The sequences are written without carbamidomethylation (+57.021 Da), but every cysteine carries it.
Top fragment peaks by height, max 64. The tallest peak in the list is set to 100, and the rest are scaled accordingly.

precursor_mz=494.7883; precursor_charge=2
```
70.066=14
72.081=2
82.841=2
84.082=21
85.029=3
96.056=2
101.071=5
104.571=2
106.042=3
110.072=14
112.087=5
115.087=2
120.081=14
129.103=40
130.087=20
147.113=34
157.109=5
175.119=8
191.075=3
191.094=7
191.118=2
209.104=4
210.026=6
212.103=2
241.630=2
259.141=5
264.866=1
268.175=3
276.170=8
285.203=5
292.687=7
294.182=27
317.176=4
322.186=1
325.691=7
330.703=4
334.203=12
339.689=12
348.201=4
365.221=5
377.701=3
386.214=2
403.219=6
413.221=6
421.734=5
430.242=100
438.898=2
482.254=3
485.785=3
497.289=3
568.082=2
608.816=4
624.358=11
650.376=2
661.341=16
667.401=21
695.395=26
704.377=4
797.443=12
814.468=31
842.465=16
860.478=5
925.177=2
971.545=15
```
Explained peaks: y1 (147.113), y2 (294.182), y3 (365.221), y6 (704.377), b2 (285.203), b5 (624.358), b6 (695.395), b6 2+ (348.201), b7 (842.465), b7 2+ (421.734), y1-H2O (129.103), y1-NH3 (130.087), y2-H2O (276.170), b2-NH3 (268.175), b6-NH3 2+ (339.689), b7-NH3 2+ (413.221), a6 (667.401), a7 (814.468), parent-H2O 2+ (485.785), immonium P (70.066), immonium K-NH3 (84.082), immonium Q (101.071), immonium R-NH3 (112.087), immonium F (120.081)
Interpretation: RKPNQAFK - very likely, 95%
Modifications: none
Share of listed intensity explained: 54%
Bonds covered: 4 of 7
Source protein: Lysine--tRNA ligase (lysS, A0ABY3Z3N2)
Location: 360-367
Protein's organism: Streptomyces rimosus
Measured neutral mass: 987.562 Da
Order not shown by the fragments: R1-K2, P3-Q5

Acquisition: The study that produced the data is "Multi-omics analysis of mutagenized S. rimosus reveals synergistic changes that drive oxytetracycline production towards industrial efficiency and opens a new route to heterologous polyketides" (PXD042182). The sample under study is from Streptomyces rimosus subsp. rimosus. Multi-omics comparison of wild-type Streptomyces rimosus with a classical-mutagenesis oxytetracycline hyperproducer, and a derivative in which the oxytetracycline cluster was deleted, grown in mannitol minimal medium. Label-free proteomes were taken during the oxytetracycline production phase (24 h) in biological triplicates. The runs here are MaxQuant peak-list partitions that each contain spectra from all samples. The sample: material: cells. Digest: trypsin. The instrument in this experiment was Q Exactive HF. Fragment peaks have been charge-reduced to 1+ wherever their charge could be determined.